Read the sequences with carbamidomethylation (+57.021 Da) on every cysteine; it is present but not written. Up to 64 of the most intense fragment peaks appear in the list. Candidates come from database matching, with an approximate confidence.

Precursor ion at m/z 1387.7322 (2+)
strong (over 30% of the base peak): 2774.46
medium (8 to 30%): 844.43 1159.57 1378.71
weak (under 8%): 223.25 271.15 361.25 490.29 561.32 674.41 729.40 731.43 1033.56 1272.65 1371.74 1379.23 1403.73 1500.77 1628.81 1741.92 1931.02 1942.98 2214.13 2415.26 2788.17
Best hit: RNPTFIDLSDLVEQISNTGLAETLK - very high, 99%
Chemical formula: C121H200N32O42
Cleavages seen: 15 of 24
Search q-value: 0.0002
Order not fixed by the main ion series: R1-N2, P3-I6, L8-D10, S16-N17, T23-K25
Assignments: 2774.46 (precursor), 844.43 (b7), 1159.57 (b10), 1378.71 (precursor-H2O²⁺), 271.15 (b2), 1033.56 (y10), 361.25 (y3), 1741.92 (b15), 1379.23 (precursor-NH3²⁺), 1371.74 (b12), 490.29 (y4), 2214.13 (b20), 1500.77 (b13), 1931.02 (y18), 731.43 (y7), 729.40 (b6), 1942.98 (b17), 1403.73 (y13), 674.41 (y6), 1628.81 (b14), 561.32 (y5), 1272.65 (b11)

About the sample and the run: The biological source of the sample is Nitrososphaera viennensis EN76. The proteins underwent trypsin digestion. Acquisition instrument: Q Exactive Plus. Fragment m/z values are singly charged equivalents where a charge could be assigned, and as recorded otherwise.